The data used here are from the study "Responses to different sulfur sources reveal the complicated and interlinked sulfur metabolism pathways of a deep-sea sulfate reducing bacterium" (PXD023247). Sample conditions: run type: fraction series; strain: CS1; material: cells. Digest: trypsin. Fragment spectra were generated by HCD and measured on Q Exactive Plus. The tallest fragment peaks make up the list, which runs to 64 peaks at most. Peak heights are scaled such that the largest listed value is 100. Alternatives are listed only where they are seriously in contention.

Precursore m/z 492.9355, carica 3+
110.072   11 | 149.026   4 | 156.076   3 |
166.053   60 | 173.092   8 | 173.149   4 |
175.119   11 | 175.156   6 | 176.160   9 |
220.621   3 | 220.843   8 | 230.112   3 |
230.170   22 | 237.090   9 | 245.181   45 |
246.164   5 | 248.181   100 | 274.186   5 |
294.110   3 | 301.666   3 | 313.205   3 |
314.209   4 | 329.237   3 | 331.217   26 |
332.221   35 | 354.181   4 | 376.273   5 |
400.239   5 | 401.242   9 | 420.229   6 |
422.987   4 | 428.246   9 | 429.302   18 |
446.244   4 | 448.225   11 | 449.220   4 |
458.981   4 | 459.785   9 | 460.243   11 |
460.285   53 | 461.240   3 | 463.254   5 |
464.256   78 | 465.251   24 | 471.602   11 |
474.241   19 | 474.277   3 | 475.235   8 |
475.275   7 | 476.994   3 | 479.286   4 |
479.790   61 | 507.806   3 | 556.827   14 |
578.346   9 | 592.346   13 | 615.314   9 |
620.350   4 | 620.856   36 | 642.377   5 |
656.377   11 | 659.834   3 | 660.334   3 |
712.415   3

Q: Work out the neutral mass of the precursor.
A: 1475.785 Da, from (m/z − 1.00728) × 3.

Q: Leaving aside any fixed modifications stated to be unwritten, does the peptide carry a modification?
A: Yes. What should be reported: a TMT 6/10/11-plex tag on the N-terminus, a TMT 6/10/11-plex tag on K1 and oxidation on M10.

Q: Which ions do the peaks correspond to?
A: y1 at 166.053 | y2 at 237.090 | y3 at 294.110 | b4++ at 479.790 | b6++ at 556.827 | b7++ at 592.346 | b8++ at 620.856 | b9++ at 656.377 | y2-CH4SO at 173.092 | y3-CH4SO at 230.112 | p-CH4SO+++ at 471.602 | intact tag at 230.170

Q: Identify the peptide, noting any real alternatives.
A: [+229.1629]-K[+229.1629]QQDPGAGAM[+15.9949] (prob. 0.98)

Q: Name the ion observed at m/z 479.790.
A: The annotation at m/z 479.790 is b4++, which stands for the first 4 residues (KQQD), charge 2+.